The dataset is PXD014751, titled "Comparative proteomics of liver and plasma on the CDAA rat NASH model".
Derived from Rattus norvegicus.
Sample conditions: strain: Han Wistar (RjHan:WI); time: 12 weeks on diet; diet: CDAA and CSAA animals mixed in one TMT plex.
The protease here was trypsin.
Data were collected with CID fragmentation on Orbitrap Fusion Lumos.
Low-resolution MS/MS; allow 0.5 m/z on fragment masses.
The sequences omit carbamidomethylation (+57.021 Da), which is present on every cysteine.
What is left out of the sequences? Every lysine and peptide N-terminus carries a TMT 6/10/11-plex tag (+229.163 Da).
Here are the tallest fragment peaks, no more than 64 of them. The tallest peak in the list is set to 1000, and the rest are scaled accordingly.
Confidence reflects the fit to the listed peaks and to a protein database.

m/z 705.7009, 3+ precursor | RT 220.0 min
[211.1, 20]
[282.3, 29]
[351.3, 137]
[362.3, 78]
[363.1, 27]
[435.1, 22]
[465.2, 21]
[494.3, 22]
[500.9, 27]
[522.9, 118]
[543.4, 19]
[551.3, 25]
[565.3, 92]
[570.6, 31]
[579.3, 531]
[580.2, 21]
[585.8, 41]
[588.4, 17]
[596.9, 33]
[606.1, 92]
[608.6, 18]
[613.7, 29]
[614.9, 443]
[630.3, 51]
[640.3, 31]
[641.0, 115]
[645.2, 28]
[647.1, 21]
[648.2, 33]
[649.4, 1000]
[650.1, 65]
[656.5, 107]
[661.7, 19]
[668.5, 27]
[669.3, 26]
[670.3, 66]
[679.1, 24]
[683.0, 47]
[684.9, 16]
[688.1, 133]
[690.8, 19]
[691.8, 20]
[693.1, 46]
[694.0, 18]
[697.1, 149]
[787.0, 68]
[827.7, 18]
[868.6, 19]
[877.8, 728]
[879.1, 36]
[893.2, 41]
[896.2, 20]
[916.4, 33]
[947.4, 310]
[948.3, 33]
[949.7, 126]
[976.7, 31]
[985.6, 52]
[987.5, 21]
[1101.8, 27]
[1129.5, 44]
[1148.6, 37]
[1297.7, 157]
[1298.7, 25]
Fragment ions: 630.3 y6, 916.4 b6, 987.5 b7 +A, 614.9 b9^2+ +LE, 787.0 b12^2+ +QQS, 949.7 b15^2+ +PDI, 641.0 y12-H2O^2+, 670.3 b10-H2O^2+
Top candidate: TCNVLVALEQQSPDIAQ
Estimated confidence: 0.80